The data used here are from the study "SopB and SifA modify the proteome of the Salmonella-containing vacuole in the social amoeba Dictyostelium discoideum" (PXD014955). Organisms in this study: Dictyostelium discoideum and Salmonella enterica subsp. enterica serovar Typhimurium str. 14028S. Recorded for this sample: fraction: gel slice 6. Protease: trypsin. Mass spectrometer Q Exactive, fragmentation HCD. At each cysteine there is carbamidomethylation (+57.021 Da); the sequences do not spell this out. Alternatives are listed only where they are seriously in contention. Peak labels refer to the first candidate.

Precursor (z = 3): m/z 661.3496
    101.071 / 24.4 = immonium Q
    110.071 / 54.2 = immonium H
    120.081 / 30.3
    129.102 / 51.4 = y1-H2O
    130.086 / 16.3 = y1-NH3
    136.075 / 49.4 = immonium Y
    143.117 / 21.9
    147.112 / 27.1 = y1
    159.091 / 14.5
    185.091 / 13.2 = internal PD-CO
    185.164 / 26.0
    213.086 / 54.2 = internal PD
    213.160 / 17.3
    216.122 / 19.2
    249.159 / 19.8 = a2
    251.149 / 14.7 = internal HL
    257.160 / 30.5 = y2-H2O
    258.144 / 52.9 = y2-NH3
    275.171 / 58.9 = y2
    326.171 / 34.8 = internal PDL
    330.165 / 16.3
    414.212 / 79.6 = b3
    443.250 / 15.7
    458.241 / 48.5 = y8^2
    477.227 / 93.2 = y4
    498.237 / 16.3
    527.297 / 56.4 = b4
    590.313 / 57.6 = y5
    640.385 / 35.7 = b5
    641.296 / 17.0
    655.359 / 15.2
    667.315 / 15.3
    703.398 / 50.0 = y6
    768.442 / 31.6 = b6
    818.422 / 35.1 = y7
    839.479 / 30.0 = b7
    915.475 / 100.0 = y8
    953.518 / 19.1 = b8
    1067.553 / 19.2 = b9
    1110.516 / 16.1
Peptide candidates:
1. IYHLLQANNPDLISDQK (near certain)
Calculated mass: 1981.0269 Da
Precursor mass error: +0.0 ppm
Intensity explained: 83%
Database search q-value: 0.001
Source protein: Eukaryotic translation initiation factor 2 subunit 2 (eif2s2, Q54T27)
Protein positions: 172-188
Protein's organism: Dictyostelium discoideum
Neutral mass: 1981.027 Da